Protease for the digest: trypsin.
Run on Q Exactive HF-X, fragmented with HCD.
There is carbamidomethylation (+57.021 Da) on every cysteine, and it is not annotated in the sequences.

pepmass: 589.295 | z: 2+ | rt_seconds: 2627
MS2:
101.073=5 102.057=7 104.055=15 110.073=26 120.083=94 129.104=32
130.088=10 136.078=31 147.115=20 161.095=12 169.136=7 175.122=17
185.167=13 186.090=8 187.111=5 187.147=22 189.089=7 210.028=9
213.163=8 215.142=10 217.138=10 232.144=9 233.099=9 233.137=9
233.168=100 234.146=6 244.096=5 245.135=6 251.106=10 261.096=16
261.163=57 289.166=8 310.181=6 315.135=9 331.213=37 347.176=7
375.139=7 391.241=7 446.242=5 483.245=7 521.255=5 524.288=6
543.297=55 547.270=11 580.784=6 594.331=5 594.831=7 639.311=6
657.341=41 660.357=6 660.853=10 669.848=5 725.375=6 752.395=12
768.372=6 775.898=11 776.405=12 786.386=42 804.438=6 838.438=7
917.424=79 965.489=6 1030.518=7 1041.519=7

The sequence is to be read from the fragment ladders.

The precursor appears at m/z 589.295 with charge 2+; its neutral mass is 1176.575 Da.

y series, read from the C-terminus, beginning at water plus a proton (19.018):
y1 175.122: +156.104 = R
y2 232.144: +57.022 = G
y3 331.213: +99.069 = V
y4 446.242: +115.029 = D
y5 543.297: +97.055 = P
y6 657.341: +114.044 = N
y7 786.386: +129.045 = E
y8 917.424: +131.038 = M
y9 1030.518: +113.094 = L/I
Last y ion to whole peptide (MH+): 147.06 = F

Stepping through the b ions from the N-terminus, beginning from a proton (1.007):
b2 261.163: +260.156 = a gap that may be F + L/I (this step gives no order)
b4 521.255: +260.092 = a gap that may be E + M (this step gives no order)

We match the spectrum to FLMENPDVGR, calculated mass 1176.560 Da. The ladders do not distinguish L from I.

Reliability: very strong, 99%
Identified fragments: 175.122 [y1] | 232.144 [y2] | 331.213 [y3] | 446.242 [y4] | 543.297 [y5] | 657.341 [y6] | 786.386 [y7] | 917.424 [y8] | 1030.518 [y9] | 261.163 [b2] | 521.255 [b4] | 768.372 [y7-H2O] | 233.168 [a2] | 580.784 [parent-NH3 2+] | 217.138 [internal LM-CO] | 233.099 [internal ME-CO] | 244.096 [internal EN] | 245.135 [internal LM] | 261.096 [internal ME] | 375.139 [internal MEN] | 102.057 [imm E] | 104.055 [imm M] | 120.083 [imm F]